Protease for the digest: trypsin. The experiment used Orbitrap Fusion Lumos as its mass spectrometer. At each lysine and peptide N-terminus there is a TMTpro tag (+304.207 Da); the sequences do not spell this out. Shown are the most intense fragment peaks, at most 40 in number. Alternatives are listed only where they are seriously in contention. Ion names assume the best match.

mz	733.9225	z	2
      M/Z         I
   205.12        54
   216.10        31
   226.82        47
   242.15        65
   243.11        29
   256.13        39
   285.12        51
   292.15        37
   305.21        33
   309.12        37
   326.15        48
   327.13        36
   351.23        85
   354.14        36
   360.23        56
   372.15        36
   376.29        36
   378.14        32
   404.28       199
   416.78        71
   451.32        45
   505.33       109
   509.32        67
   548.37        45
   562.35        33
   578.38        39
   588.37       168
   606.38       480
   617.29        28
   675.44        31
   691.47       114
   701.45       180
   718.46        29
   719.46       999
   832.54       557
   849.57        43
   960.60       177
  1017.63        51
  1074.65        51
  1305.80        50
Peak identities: y2 +SV (205.12) | y3 +S (292.15) | b1 +V (404.28) | b2 +T (505.33) | b3 +T (606.38) | b4 +I (719.46) | b5 +I (832.54) | b6 +Q (960.60) | b7 +G (1017.63) | b8 +G (1074.65) | y7-H2O (617.29) | b3-H2O (588.37) | b4-H2O (701.45) | a1 (376.29) | a3 (578.38) | a4 (691.47) | int. GGT (216.10) | int. IQ (242.15) | int. QGG (243.11) | cleaved tag (305.21)
Hits:
- VTTIIQGGTSSV [very high, 99%]
Modified residues: only the fixed ones; Chemical formula: C57[13C]7H112N14[15N]2O22; Calculated monoisotopic mass: 1465.8313 Da; Precursor error: -0.6 ppm; Bond coverage: 10 of 11; Specificity: one end was not made by the enzyme; Stretches of unproven order: S11-V12